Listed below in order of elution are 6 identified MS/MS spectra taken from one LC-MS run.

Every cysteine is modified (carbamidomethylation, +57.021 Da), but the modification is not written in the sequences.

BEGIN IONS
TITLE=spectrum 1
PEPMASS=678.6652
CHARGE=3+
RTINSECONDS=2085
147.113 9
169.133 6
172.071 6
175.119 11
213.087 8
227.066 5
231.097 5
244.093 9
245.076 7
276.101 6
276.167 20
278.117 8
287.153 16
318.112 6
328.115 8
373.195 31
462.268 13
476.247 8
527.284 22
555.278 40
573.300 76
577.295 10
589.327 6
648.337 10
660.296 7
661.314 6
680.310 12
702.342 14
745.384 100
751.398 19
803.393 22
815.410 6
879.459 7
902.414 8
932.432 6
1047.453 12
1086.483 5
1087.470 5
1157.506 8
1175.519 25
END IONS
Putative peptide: KVENTNEDSSAIPADSVTR as its M+1 isotope - probable
Modified residues: none
Bonds covered: 7 of 18
Organism: Giardia intestinalis
Fragment ions:
175.119 y1
227.066 int. ED-H2O
244.093 int. EN
245.076 int. ED
276.167 y2
373.195 y7++
462.268 y4
555.278 b5-NH3
577.295 y5
648.337 y6
745.384 y7
1157.506 b11-H2O
1175.519 b11

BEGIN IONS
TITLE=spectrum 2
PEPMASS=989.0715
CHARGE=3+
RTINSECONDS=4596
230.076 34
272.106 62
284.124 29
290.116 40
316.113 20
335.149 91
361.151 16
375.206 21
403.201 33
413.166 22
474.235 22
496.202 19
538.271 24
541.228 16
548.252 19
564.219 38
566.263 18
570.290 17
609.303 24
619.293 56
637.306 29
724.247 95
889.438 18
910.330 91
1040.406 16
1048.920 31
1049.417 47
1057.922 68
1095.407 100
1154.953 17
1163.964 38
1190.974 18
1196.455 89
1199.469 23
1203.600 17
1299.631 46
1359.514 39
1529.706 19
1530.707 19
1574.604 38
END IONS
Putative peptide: GTMLYAPDPGEEQGGTYTGQWCNDCR as its M+2 isotope - confident
Modified residues: only the fixed ones
Bonds covered: 13 of 25
Organism: Giardia intestinalis
Fragment ions:
230.076 int. ND
272.106 b3-H2O
284.124 int. APD
290.116 b3
316.113 int. GEE
335.149 y2
375.206 a4
403.201 b4
413.166 int. PGEE
496.202 int. PDPGE
538.271 a5
541.228 int. PGEEQ
548.252 b5-H2O
564.219 y4
566.263 b5
609.303 a6
619.293 b6-H2O
637.306 b6
724.247 y5
910.330 y6
1048.920 y18-H2O++
1049.417 y18-H2O++ isotope
1057.922 y18++
1095.407 y8
1154.953 y20-H2O++
1163.964 y20++
1190.974 y21-NH3++
1196.455 y9
1199.469 y21++
1359.514 y10
1574.604 y13

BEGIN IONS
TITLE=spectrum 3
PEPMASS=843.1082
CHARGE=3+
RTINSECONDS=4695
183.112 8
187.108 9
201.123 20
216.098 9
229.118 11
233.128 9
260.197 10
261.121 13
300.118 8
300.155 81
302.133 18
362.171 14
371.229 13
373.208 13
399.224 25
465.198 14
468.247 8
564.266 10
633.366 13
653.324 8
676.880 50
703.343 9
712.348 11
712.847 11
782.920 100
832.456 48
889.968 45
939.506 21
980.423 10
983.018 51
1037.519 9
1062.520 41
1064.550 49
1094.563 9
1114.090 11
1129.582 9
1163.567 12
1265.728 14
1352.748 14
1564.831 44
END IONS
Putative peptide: GIEVYSVDVPDSPPTRPSIEQLK as its M+1 isotope - probable
Modified residues: none
Bonds covered: 10 of 22
Organism: Giardia intestinalis
Fragment ions:
183.112 int. SI-H2O
187.108 int. SV
201.123 int. SI
229.118 int. EV
260.197 y2
300.118 int. PDS
300.155 b3
302.133 int. SVD
371.229 y3-NH3
399.224 b4
465.198 int. YSVD
633.366 y11++
676.880 y12++
782.920 y14++
832.456 y15++
889.968 y16++
939.506 y17++
983.018 y18++
1064.550 y19++
1114.090 y20++
1265.728 y11
1352.748 y12
1564.831 y14

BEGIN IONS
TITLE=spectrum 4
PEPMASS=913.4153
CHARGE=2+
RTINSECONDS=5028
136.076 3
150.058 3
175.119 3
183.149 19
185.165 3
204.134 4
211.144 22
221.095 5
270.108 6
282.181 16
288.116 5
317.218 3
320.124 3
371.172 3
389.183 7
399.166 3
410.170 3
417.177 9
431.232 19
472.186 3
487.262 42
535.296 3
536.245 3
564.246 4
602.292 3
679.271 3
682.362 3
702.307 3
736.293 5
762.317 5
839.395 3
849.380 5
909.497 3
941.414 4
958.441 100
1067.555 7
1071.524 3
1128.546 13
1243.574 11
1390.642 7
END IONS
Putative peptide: EGTFFDGIPVCDPTNR as its M+1 isotope - confident
Modified residues: only the fixed ones
Bonds covered: 10 of 15
Organism: Giardia intestinalis
Fragment ions:
175.119 y1
183.149 int. IP-CO
211.144 int. IP
270.108 b3-H2O
288.116 b3
320.124 int. FDG
410.170 int. FFD
417.177 b4-H2O
472.186 int. PVCD
487.262 y4
564.246 b5-H2O
602.292 y5
679.271 b6-H2O
736.293 b7-H2O
762.317 y6
839.395 y15-H2O++
849.380 b8-H2O
941.414 y8-NH3
958.441 y8
1071.524 y9
1128.546 y10
1243.574 y11
1390.642 y12

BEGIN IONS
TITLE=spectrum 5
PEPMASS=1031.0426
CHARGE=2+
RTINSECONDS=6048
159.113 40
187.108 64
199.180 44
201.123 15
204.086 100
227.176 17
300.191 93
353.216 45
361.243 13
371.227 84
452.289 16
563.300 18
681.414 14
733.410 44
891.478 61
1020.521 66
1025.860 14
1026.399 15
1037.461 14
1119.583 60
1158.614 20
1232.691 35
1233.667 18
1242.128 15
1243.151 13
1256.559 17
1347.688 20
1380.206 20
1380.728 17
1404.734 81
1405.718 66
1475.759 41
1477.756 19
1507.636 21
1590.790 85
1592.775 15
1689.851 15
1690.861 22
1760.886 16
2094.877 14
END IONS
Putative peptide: SVLAVDAGDLVEGTGLSDLTK as its M+1 isotope - confident
Modified residues: none
Bonds covered: 14 of 20
Organism: Giardia intestinalis
Fragment ions:
159.113 a2
187.108 b2
201.123 int. LS
300.191 b3
353.216 b4-H2O
361.243 y3
371.227 b4
452.289 b5-H2O
563.300 y5
733.410 y7
891.478 y9
1020.521 y10
1119.583 y11
1232.691 y12
1347.688 y13
1404.734 y14
1475.759 y15
1590.790 y16
1689.851 y17
1690.861 y17 isotope
1760.886 y18

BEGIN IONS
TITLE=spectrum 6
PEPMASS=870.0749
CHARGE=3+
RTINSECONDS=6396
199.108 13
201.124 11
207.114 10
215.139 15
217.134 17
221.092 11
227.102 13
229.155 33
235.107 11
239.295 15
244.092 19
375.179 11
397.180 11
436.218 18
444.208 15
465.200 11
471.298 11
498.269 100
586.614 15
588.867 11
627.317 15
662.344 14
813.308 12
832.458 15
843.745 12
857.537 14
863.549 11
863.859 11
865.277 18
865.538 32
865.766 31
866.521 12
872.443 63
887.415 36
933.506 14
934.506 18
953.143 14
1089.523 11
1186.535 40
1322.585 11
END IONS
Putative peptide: SFTELLSESEQAVDAEPFEPPER as its M+1 isotope - probable
Modified residues: none
Bonds covered: 7 of 22
Organism: Giardia intestinalis
Fragment ions:
207.114 a2
235.107 b2
436.218 y7++
465.200 b4
498.269 y4
627.317 y5
1186.535 y10
1322.585 b12

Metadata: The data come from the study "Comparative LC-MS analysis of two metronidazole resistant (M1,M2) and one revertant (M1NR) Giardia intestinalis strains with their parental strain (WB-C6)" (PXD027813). Taxon: Giardia lamblia ATCC 50803. Proteomic comparison of two UV-mutagenesis-derived, in vitro selected metronidazole-resistant Giardia intestinalis lines (M1, M2) and a spontaneous sensitive revertant (M1NR) with their parental line WB-C6, to find changes underlying metronidazole resistance. Four replicates per line were grown without metronidazole; M1 was also grown with 20 µM metronidazole. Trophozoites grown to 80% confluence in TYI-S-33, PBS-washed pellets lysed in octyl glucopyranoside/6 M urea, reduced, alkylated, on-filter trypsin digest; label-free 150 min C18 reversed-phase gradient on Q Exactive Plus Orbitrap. Sample details: material: trophozoite cells; medium: TYI-S-33; strain: WB-C6; genotype: parental, metronidazole sensitive. The protease used was trypsin. Acquired on Q Exactive Plus with HCD.